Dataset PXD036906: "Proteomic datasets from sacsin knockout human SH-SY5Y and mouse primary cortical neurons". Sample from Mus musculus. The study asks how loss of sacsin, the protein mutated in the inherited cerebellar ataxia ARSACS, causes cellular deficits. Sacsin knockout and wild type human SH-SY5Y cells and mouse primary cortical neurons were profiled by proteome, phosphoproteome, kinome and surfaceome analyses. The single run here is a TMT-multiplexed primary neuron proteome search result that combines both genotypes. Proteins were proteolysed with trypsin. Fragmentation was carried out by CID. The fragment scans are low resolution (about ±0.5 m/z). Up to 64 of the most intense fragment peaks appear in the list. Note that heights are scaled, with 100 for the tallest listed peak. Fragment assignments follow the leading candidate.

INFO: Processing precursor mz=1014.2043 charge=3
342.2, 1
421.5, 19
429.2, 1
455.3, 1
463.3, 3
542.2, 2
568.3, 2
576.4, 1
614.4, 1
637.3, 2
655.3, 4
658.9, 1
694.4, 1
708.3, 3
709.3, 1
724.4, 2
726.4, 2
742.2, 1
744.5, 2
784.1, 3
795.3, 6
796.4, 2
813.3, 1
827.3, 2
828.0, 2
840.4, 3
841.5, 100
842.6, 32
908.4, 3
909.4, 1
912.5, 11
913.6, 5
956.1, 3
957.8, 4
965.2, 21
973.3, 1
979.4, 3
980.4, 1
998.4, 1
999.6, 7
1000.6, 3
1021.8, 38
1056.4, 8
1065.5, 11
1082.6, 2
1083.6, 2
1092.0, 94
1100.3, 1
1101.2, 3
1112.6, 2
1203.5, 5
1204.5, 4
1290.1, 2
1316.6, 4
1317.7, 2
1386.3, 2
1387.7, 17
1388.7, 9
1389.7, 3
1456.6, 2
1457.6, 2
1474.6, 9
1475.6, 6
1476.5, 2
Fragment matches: {"463.3": "y2 +SK[+229.1629]", "744.5": "y5 +PAL", "841.5": "y6 +P", "421.5": "y6^2+", "912.5": "y7 +A", "999.6": "y8 +S", "784.1": "y13^2+", "1203.5": "b9", "1316.6": "b10 +L", "1387.7": "b11 +A", "1474.6": "b12 +S", "908.4": "b15^2+ +PED", "965.2": "b16^2+ +L", "1021.8": "b17^2+ +L", "1065.5": "b18^2+ +S", "956.1": "b16-18^2+", "1092.0": "b19-18^2+", "842.6": "y6 13C", "913.6": "y7 13C", "1000.6": "y8 13C", "1204.5": "b9 13C", "1317.7": "b10 13C", "1388.7": "b11 13C", "1475.6": "b12 13C"}
Proposed peptide: [+229.1629]-ELGEGEETELASPEDLLSAPPALSK[+229.1629]
Confidence in the match: 99%
Precursor mass error: +0.2 ppm; Intensity explained: 82%; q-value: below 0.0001; Species: Mus musculus